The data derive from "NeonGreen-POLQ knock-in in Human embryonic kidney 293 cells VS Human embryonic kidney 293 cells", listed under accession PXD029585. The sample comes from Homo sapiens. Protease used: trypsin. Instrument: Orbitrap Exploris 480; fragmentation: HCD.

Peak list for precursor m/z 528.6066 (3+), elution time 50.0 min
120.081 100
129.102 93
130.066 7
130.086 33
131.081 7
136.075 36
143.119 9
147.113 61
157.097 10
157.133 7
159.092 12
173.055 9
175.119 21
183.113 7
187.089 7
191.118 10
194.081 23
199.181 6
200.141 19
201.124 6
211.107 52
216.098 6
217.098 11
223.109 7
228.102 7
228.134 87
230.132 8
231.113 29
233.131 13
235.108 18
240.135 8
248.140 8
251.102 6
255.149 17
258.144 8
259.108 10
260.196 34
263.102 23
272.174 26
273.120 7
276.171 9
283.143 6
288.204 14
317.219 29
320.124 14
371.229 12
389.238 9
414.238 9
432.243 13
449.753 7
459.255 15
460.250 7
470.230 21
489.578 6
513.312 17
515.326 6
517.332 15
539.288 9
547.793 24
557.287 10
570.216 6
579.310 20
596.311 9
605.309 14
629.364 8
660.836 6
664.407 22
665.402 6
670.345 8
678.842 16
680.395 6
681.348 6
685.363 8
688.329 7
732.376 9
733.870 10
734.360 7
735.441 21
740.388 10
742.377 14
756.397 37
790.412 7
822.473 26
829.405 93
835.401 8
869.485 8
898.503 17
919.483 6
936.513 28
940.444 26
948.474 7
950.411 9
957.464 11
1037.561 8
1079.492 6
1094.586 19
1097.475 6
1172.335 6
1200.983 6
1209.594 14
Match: VQFDGTNSAFKELK [firm, 99%]
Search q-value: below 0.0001
Taxon: Homo sapiens
Order not shown by the fragments: V1-Q2
Peak annotations: 120.081: F immonium; 129.102: y1-H2O+; 130.086: y1-NH3+; 147.113: y1+; 200.141: a2+; 211.107: b2-NH3+; 228.134: b2+; 260.196: y2+; 273.120: internal-GTN; 320.124: internal-FDG; 371.229: y3-H2O+; 389.238: y3+; 460.250: y8-NH3++; 517.332: y4+; 539.288: y10-NH3++; 547.793: y10++; 596.311: y11-H2O++; 605.309: y11++; 664.407: y5+; 678.842: y12++; 733.870: y13-H2O++; 734.360: y13-NH3++; 735.441: y6+; 822.473: y7+; 919.483: y8-NH3+; 936.513: y8+; 1037.561: y9+; 1094.586: y10+; 1209.594: y11+
Likely also present: VQSYFDGIK/2 at m/z 528.77, with 317.219: y3+; 432.243: y4+; 579.310: y5+; 742.377: y6+; 829.405: y7+; 957.464: y8+